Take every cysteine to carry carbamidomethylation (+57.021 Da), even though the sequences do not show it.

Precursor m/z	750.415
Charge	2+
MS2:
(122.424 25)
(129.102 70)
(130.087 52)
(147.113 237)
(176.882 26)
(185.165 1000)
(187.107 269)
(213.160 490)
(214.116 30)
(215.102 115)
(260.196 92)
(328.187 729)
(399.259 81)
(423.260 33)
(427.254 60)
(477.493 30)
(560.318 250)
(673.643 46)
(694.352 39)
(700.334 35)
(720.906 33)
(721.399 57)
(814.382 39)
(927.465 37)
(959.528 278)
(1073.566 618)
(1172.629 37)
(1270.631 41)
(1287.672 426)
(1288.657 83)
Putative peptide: IVDVNGTQLHYIK
Match confidence: 0.99
Formula: C68H110N18O20 | Matched intensity: 92% | Backbone bonds with an ion: 8 of 12 | From protein: Putative Alpha/beta hydrolase fold (NVIE_007160, A0A060HI25) | Location: 12-24 | Measured neutral mass: 1498.815 Da | Order taken from the database: I1-V2, G6-L9
Assignments: 147.11 y1+, 260.20 y2+, 423.26 y3+, 560.32 y4+, 959.53 y8+, 1073.57 y9+, 1172.63 y10+, 1287.67 y11+, 213.16 b2+, 328.19 b3+, 427.25 b4+, 129.10 y1-H2O+, 130.09 y1-NH3+, 1270.63 y11-NH3+, 185.17 a2+, 399.26 a4+, 187.11 int VD-CO, 214.12 int VN, 215.10 int VD

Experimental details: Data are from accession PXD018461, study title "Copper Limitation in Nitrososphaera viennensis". Sample: Nitrososphaera viennensis EN76. Sample details: strain: EN76; material: cells; treatment: copper limitation (TETA chelator); time: 13 days; extract: TRIzol protein extract. Digestion enzyme: trypsin. The data come from Q Exactive Plus. The software merged each recognised isotope cluster into one peak at charge 1.